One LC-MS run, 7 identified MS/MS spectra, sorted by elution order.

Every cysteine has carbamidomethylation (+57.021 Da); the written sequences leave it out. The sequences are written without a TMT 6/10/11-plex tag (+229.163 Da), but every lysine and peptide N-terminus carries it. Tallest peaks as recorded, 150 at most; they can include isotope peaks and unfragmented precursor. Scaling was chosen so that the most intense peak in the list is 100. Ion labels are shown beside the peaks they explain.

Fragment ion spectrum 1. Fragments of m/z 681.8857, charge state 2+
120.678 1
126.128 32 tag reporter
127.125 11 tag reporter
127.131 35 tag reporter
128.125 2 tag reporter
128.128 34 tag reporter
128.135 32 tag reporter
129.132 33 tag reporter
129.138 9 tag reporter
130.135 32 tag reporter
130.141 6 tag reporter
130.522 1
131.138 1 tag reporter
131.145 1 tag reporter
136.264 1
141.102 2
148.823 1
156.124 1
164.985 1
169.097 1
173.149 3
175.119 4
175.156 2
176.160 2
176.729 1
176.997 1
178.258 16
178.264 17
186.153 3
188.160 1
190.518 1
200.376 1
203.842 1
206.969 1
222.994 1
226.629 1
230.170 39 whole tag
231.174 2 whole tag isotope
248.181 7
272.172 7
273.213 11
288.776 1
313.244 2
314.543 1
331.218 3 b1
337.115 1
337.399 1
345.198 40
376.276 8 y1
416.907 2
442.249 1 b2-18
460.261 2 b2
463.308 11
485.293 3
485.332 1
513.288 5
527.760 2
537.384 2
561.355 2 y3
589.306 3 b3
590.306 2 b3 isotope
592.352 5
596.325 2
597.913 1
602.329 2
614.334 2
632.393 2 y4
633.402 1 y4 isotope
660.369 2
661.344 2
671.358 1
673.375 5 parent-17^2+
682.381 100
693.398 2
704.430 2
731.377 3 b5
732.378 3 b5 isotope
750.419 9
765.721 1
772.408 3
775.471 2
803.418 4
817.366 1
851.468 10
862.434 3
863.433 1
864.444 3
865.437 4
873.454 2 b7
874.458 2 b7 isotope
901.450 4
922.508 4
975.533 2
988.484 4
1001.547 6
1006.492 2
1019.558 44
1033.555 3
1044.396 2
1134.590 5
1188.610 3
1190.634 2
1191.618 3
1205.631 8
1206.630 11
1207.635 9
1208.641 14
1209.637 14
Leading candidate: TEEAAAANK
P(correct): 0.90
Modifications: only the fixed ones; Chemical formula: C52[13C]8H101N13[15N]2O20; Precursor error: +0.9 ppm

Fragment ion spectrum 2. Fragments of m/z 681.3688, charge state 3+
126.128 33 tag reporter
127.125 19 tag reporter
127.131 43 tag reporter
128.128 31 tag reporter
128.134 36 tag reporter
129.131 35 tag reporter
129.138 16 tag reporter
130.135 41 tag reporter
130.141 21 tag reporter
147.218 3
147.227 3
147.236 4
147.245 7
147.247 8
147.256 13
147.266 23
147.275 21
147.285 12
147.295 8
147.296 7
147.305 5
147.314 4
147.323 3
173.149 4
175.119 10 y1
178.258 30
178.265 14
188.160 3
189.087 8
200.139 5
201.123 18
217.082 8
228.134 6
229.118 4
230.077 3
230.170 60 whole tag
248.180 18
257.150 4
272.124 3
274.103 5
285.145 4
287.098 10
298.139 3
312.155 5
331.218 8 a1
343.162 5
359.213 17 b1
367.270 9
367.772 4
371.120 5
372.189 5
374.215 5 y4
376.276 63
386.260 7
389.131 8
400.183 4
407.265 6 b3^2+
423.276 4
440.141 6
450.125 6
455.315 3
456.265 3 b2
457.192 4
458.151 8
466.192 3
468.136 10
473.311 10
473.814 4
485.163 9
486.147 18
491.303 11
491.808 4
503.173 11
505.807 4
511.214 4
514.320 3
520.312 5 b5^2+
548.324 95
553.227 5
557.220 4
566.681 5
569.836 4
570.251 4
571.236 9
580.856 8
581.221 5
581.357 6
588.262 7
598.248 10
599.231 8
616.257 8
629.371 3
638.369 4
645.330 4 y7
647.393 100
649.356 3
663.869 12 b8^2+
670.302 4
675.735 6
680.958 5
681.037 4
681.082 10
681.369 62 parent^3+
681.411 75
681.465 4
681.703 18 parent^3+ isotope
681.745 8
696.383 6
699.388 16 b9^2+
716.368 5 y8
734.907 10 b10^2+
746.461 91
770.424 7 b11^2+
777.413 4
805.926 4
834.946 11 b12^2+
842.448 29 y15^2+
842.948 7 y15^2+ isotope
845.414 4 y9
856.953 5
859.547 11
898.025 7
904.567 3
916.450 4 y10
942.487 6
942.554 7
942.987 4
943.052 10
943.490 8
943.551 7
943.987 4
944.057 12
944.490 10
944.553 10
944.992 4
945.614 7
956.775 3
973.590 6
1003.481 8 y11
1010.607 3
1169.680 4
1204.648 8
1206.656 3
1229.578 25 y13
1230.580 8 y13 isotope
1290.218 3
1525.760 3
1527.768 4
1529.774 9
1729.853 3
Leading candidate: EPKPESAEAAAEAAGR
P(correct): 0.99
Modifications: only the fixed ones; Chemical formula: C81[13C]8H146N22[15N]2O30; Precursor error: -0.0 ppm; Protein match: ATP-dependent RNA helicase (Ddx51, A0A3L7HMZ7)

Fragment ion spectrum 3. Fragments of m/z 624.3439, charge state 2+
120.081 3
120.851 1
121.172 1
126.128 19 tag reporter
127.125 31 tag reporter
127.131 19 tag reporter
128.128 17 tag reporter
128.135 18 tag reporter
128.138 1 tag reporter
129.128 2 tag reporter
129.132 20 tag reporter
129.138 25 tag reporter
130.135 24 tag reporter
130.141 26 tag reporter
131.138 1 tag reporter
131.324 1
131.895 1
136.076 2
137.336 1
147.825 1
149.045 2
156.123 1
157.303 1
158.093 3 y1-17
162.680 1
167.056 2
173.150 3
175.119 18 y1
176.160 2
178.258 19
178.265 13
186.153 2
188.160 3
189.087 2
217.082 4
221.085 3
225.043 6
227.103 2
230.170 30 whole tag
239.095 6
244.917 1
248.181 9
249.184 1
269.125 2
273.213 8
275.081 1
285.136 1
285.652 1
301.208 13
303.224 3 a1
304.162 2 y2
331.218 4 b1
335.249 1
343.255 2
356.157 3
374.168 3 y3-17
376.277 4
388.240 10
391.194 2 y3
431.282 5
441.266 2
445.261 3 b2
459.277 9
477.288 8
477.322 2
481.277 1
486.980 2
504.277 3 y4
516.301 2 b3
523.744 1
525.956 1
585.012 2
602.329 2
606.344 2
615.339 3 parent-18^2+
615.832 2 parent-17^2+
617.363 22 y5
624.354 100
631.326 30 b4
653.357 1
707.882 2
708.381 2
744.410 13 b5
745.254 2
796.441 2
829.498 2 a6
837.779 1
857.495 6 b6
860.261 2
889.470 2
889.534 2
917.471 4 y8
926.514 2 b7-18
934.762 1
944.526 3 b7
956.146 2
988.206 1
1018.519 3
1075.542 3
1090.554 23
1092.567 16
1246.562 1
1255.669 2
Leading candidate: TNADLLSER
P(correct): 0.99
Modifications: only the fixed ones; Chemical formula: C49[13C]4H91N14[15N]O19; Precursor error: +1.0 ppm

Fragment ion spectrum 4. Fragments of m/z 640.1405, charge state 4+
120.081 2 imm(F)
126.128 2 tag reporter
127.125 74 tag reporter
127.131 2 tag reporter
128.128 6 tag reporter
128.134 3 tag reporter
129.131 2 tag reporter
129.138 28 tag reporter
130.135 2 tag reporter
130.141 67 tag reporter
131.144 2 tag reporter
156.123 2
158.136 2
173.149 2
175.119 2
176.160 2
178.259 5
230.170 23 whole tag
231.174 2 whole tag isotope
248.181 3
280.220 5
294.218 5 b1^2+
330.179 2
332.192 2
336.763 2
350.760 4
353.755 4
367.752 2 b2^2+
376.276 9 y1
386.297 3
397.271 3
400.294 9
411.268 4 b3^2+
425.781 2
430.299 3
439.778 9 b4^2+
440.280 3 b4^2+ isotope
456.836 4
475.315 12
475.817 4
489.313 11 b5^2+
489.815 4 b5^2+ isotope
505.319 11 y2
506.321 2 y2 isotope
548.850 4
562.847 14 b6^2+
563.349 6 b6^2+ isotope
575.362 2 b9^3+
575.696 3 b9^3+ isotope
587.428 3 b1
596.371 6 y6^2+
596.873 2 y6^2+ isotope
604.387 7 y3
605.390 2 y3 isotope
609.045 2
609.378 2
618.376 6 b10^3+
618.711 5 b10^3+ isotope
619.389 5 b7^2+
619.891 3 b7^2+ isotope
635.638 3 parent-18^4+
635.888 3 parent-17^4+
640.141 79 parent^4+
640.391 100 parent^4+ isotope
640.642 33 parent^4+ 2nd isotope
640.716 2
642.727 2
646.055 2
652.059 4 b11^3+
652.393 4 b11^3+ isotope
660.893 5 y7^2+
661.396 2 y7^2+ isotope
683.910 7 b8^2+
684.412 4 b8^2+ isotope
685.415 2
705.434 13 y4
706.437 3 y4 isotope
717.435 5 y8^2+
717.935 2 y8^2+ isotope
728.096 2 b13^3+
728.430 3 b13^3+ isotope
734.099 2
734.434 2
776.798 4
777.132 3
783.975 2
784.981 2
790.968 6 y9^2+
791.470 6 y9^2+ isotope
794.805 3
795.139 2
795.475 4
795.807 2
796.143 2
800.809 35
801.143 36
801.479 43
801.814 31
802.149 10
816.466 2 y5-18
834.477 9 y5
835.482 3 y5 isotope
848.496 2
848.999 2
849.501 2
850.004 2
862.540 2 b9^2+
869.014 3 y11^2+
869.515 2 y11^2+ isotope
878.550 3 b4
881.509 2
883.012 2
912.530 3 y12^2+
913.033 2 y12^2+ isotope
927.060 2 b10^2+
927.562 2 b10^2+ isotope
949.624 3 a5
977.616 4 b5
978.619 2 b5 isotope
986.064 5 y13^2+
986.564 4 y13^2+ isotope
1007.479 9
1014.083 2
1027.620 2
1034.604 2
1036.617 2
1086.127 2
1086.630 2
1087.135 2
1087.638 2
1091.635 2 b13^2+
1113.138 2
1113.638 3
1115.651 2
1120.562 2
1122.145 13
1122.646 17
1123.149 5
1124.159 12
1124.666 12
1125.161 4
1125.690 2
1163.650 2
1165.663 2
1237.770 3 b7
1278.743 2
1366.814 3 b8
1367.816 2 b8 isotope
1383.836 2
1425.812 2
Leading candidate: KFSGVFLEKETVEK
P(correct): 0.99
Modifications: only the fixed ones; Chemical formula: C108[13C]16H201N21[15N]4O31; Precursor error: -0.4 ppm; Protein match: Indolethylamine N-methyltransferase (Inmt, G3HJL9)

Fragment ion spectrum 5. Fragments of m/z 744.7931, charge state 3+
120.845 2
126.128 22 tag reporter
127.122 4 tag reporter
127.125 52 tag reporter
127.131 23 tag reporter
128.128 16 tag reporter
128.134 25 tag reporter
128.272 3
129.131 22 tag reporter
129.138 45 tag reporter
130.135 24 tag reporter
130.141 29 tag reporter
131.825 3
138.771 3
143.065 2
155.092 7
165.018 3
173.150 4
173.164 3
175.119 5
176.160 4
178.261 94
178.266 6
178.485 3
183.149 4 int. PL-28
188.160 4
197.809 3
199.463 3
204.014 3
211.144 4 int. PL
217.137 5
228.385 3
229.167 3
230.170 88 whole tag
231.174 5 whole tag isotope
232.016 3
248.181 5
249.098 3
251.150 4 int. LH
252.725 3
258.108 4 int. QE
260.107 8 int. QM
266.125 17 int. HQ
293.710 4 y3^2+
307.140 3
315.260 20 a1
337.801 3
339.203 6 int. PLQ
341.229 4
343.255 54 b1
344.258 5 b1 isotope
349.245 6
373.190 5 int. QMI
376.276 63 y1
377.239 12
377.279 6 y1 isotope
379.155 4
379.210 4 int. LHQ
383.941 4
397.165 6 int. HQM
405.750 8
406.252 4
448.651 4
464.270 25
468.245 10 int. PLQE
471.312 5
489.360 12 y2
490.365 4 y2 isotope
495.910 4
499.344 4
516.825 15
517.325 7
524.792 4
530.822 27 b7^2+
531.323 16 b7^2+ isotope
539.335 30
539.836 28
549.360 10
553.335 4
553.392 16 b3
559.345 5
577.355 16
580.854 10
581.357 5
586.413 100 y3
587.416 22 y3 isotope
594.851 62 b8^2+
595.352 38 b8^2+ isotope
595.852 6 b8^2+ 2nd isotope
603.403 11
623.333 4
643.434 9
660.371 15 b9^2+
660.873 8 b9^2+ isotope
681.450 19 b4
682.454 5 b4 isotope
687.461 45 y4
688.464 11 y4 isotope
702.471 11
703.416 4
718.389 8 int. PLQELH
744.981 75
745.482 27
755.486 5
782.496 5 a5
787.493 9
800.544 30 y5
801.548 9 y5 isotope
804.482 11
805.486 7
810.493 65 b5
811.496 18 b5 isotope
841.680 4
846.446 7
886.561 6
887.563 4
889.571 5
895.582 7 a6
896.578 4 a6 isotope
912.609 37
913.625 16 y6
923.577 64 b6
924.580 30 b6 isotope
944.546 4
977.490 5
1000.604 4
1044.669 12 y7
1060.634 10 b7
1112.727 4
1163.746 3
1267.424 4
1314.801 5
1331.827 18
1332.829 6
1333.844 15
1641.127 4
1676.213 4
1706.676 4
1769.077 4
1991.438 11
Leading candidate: IPLQELHQMILTPIK
P(correct): 0.99
Modifications: only the fixed ones; Chemical formula: C98[13C]8H180N22[15N]2O25S; Precursor error: +4.2 ppm; Protein match: Protein Smaug homolog 1 (Samd4a, A0A9J7ETZ1)

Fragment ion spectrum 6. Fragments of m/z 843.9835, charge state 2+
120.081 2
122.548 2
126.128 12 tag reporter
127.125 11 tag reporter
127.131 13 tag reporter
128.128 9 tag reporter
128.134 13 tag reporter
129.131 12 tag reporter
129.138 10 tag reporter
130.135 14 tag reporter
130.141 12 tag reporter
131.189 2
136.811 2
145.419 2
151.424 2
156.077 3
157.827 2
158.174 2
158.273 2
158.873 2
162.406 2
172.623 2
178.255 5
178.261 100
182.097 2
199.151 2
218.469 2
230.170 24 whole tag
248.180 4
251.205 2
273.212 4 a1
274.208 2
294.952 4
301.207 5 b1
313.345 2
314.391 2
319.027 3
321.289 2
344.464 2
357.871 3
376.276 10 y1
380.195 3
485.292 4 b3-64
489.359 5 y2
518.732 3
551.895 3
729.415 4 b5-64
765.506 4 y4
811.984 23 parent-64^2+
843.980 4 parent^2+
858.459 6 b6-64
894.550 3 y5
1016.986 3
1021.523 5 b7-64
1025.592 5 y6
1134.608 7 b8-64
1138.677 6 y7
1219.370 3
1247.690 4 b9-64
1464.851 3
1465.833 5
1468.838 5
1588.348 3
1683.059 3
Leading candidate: AM[Oxidation]TLMEYLIK
P(correct): 0.90
Modifications: oxidation on M2; Chemical formula: C71[13C]8H133N13[15N]2O20S2; Precursor error: +1.3 ppm

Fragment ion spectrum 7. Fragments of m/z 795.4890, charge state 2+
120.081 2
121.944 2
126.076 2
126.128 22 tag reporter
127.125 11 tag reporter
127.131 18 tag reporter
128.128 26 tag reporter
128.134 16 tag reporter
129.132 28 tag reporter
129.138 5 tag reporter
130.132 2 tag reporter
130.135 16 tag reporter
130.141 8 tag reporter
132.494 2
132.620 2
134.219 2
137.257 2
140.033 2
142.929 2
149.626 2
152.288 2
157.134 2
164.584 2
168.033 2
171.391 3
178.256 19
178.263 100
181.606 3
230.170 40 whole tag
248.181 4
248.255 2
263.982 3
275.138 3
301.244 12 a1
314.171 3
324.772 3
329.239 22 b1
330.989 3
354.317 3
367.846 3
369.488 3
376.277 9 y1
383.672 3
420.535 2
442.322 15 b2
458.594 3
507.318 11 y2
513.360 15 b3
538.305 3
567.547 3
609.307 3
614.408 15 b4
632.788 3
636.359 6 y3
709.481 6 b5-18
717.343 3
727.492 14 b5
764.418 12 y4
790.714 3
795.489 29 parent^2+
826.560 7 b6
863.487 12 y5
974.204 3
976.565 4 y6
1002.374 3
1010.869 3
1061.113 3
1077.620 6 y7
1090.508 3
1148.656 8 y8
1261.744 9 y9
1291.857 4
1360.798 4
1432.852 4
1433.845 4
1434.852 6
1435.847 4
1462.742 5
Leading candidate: VLATLVQEMK
P(correct): 0.99
Modifications: only the fixed ones; Chemical formula: C66[13C]8H130N14[15N]2O19S; Precursor error: +0.4 ppm

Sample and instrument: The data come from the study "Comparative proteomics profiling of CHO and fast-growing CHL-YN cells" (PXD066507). Material from Cricetulus griseus was analysed. Peptides were produced with trypsin as the protease. Mass spectrometer Orbitrap Fusion Lumos, fragmentation HCD.